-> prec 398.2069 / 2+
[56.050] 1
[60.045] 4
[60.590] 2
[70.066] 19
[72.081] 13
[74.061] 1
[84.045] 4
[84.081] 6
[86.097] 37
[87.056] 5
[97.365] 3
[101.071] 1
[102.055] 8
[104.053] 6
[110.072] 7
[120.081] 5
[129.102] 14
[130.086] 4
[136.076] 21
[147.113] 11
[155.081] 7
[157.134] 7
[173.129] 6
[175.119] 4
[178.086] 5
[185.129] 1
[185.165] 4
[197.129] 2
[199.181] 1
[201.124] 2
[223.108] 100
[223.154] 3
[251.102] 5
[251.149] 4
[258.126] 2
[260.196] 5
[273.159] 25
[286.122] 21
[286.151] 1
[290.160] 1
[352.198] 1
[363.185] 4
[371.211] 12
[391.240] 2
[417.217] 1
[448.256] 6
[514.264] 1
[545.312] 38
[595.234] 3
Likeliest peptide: SYPGMIK
Conf.: 99%
Modifications: none; Elemental formula: C36H58N8O10S; Error: -0.5 ppm; Backbone bonds with an ion: 5 of 6; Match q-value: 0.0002; Protein match: NADPH-dependent FMN reductase (Pden_4071, A1B9E3); Position in protein: 81-87; Organism: Paracoccus denitrificans; Residues the ladder does not order: S1-Y2
Peak identities:
[56.050] 1 = ?
[60.045] 4 = a1
[60.590] 2 = ?
[70.066] 19 = P immonium
[72.081] 13 = ?
[74.061] 1 = ?
[84.045] 4 = ?
[84.081] 6 = K-NH3 immonium
[86.097] 37 = L/I immonium
[87.056] 5 = ?
[97.365] 3 = ?
[101.071] 1 = ?
[102.055] 8 = ?
[104.053] 6 = M immonium
[110.072] 7 = ?
[120.081] 5 = ?
[129.102] 14 = y1-H2O
[130.086] 4 = y1-NH3
[136.076] 21 = Y immonium
[147.113] 11 = y1
[155.081] 7 = int(PG)
[157.134] 7 = ?
[173.129] 6 = ?
[175.119] 4 = ?
[178.086] 5 = ?
[185.129] 1 = ?
[185.165] 4 = ?
[197.129] 2 = ?
[199.181] 1 = ?
[201.124] 2 = ?
[223.108] 100 = a2
[223.154] 3 = ?
[251.102] 5 = b2
[251.149] 4 = ?
[258.126] 2 = ?
[260.196] 5 = y2
[273.159] 25 = y5++
[286.122] 21 = int(PGM)
[286.151] 1 = ?
[290.160] 1 = ?
[352.198] 1 = ?
[363.185] 4 = ?
[371.211] 12 = ?
[391.240] 2 = y3
[417.217] 1 = ?
[448.256] 6 = y4
[514.264] 1 = ?
[545.312] 38 = y5
[595.234] 3 = ?

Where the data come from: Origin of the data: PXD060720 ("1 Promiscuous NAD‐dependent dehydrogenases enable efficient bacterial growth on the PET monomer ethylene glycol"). The origin of the sample is Paracoccus denitrificans SD1. Sample conditions: material: cells. Proteins were digested with trypsin. The peptide ions were fragmented by HCD; the mass spectrometer was Orbitrap Exploris 480.